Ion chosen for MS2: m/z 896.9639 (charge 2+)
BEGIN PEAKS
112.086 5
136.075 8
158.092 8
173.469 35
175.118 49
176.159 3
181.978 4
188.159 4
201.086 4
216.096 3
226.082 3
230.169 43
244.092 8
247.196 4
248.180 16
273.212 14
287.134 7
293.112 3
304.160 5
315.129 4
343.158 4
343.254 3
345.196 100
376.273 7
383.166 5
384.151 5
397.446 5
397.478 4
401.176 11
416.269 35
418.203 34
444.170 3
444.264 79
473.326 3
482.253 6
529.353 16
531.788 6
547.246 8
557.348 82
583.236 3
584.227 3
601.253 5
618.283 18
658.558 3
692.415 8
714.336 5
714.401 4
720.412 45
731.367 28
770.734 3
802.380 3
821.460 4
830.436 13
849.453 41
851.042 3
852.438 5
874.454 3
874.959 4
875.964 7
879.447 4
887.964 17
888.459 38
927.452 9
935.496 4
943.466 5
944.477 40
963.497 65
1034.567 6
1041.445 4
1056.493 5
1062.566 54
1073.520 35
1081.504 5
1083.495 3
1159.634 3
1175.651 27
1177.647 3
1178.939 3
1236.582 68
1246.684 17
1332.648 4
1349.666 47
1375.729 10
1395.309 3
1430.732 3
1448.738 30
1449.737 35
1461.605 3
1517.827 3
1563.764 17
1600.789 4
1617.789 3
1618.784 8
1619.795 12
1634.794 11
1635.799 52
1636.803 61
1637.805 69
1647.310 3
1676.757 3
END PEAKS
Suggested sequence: (+229.16)-DVLYENVLAENER - 0.99
PTMs: a TMT 6/10/11-plex tag on the N-terminus
Molecular formula: C75[13C]4H126N19[15N]O27
Matched intensity: 73%
Source protein: Vacuolar protein 8 (CTHT_0028960, G0S7V6)
Protein positions: 15-27
Measured neutral mass: 1791.913 Da
Residues whose order the peaks leave open: none
Fragment matches: 175.118 (y1 +R); 304.160 (y2 +E); 418.203 (y3 +N); 547.246 (y4 +E); 618.283 (y5 +A); 731.367 (y6 +L); 830.436 (y7 +V); 944.477 (y8 +N); 1073.520 (y9 +E); 1236.582 (y10 +Y); 1349.666 (y11 +L); 1448.738 (y12 +V); 345.196 (b1 +(+229.16)-D); 444.264 (b2 +V); 557.348 (b3 +L); 720.412 (b4 +Y); 849.453 (b5 +E); 963.497 (b6 +N); 1062.566 (b7 +V); 1175.651 (b8 +L); 1246.684 (b9 +A); 1375.729 (b10 +E); 158.092 (y1-NH3); 287.134 (y2-NH3); 401.176 (y3-NH3); 601.253 (y5-NH3); 714.336 (y6-NH3); 927.452 (y8-NH3); 1056.493 (y9-NH3); 1332.648 (y11-NH3); 1430.732 (y12-H2O); 1600.789 (b12-H2O); 416.269 (a2); 529.353 (a3); 692.415 (a4); 821.460 (a5); 935.496 (a6); 1034.567 (a7); 887.964 (p-H2O++); 888.459 (p-NH3++); 201.086 (internal-AE); 216.096 (internal-EN-CO); 226.082 (internal-EN-H2O); 244.092 (internal-EN); 293.112 (internal-YE); 315.129 (internal-AEN); 343.158 (internal-ENV); 444.170 (internal-AENE); 112.086 (immonium R-NH3); 136.075 (immonium Y); 230.169 (tag ion); 1449.737 (y12 isotope)

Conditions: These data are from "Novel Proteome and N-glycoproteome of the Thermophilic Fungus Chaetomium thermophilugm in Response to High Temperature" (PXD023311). Derived from Thermochaetoides thermophila. The sample: strain: CGMCC 3.17990; material: mycelium; medium: CCM medium; time: 3 days growth; temperature: 30, 50 and 55 °C mixed in one TMT set; fraction: 3. Digestion protease: trypsin. Setup: Q Exactive Plus, HCD.